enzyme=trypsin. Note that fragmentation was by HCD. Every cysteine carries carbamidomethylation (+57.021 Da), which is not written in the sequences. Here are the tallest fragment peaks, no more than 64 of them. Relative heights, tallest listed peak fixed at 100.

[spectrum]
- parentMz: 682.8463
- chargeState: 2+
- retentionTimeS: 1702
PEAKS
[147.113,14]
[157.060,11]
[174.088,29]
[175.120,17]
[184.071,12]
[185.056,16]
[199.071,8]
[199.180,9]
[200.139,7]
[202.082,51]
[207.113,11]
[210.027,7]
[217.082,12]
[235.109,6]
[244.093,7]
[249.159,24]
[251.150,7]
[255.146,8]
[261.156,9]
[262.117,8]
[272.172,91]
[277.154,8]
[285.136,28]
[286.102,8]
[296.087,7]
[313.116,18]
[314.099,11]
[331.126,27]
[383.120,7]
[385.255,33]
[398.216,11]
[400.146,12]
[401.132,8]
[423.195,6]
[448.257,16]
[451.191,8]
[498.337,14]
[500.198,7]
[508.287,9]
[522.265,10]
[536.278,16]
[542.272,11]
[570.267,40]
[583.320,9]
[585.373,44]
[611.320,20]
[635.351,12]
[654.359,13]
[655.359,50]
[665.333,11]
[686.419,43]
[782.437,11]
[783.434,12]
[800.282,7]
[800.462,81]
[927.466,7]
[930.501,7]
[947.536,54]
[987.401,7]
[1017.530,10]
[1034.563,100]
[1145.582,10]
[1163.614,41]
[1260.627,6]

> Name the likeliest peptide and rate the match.
NSESFNTSIIPR
Certainty: 99%

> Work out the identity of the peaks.
ion	m/z
a2	174.088
y1	175.120
b2-18	184.071
b2-17	185.056
internal-SE-18	199.071
b2	202.082
internal-SF-28	207.113
internal-SE	217.082
internal-SF	235.109
y2-17	255.146
internal-FN	262.117
y2	272.172
b3-18	313.116
b3-17	314.099
b3	331.126
y3	385.255
b4-18	400.146
b4-17	401.132
y4	498.337
y5	585.373
y6	686.419
y7-17	783.434
y7	800.462
y8-17	930.501
y8	947.536
y9-17	1017.530
y9	1034.563
y10-18	1145.582
y10	1163.614

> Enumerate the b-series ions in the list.
b2 and b3.

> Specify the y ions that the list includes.
y1, y2, y3, y4, y5, y6, y7, y8, y9 and y10.

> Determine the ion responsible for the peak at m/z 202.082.
The peak at m/z 202.082 comes from b2, that is, the first 2 residues (NS), charge 1+.